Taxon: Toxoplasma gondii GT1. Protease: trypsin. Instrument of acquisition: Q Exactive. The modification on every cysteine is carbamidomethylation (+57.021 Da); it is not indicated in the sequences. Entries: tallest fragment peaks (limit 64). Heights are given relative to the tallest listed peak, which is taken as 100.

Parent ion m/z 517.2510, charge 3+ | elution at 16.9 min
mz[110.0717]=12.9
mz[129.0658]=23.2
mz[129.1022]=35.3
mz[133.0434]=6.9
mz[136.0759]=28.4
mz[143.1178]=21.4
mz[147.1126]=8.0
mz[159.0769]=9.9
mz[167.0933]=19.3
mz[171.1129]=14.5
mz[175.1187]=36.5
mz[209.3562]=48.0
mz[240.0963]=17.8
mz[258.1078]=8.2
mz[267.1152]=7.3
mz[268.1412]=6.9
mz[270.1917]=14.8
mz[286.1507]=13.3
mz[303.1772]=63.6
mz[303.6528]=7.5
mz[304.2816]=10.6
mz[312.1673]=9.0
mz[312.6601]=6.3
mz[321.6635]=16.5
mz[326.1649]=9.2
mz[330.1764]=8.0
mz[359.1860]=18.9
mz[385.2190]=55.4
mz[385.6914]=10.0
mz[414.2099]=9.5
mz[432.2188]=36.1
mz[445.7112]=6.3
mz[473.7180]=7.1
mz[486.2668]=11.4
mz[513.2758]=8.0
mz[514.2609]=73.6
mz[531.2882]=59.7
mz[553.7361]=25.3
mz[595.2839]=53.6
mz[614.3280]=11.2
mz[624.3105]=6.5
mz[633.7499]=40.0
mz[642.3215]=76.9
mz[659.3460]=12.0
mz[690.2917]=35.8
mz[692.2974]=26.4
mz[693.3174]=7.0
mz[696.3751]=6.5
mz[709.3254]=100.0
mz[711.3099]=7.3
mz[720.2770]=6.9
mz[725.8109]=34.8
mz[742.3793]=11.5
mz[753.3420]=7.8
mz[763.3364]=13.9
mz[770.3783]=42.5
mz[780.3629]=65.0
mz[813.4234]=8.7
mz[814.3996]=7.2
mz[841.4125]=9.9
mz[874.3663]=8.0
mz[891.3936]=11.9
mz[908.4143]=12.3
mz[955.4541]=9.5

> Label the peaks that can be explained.
y1 at 175.1187, y2 at 303.1772, y3 at 432.2188, y4 at 595.2839, y5 at 709.3254, y6 at 780.3629, y7 at 908.4143, b2 at 270.1917, b3 at 385.2190, b4 at 514.2609, b5 at 642.3215, b5^2 at 321.6635, b6 at 770.3783, b6^2 at 385.6914, b7 at 841.4125, b8 at 955.4541, y2-NH3 at 286.1507, y3-H2O at 414.2099, y5-NH3 at 692.2974, y6-NH3 at 763.3364, y7-NH3 at 891.3936, y7-H2O^2 at 445.7112, b5-H2O at 624.3105, b5-H2O^2 at 312.6601, a4 at 486.2668, a5 at 614.3280, a6 at 742.3793, a7 at 813.4234, internal-EQ-H2O at 240.0963, internal-EQ at 258.1078, Y immonium at 136.0759

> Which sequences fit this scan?
RIDEQQANYEQR
Assignment confidence: 0.99